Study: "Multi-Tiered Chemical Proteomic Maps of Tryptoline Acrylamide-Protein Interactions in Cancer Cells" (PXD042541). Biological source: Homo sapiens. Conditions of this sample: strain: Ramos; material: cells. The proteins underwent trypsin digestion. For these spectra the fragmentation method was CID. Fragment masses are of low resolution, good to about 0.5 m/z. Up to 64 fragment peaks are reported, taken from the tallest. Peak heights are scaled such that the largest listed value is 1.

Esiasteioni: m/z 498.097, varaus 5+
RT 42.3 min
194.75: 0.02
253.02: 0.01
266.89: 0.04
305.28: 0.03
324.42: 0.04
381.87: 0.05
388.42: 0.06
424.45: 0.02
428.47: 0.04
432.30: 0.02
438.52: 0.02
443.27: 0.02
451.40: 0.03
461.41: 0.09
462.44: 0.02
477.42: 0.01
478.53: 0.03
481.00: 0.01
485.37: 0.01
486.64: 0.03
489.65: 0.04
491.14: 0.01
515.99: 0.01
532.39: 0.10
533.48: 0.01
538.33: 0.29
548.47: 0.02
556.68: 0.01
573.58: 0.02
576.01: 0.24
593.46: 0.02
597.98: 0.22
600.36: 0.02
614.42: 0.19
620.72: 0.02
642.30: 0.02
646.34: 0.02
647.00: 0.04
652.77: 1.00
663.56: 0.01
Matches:
1. VK[TMTpro]DDIESLHDK[TMTpro]FK[TMTpro] | very strong
Matched intensity: 54%
Bonds covered: 3 of 12
From protein: Cytoplasmic dynein 1 heavy chain 1 (DYNC1H1, Q14204)
Residues: 612-624
Order not shown by the fragments: V1-K2, I5-K11, F12-K13
Ions assigned: 532.39 -> b2, 533.48 -> b2 M+1, 576.01 -> y9+++, 597.98 -> y2, 652.77 -> y11+++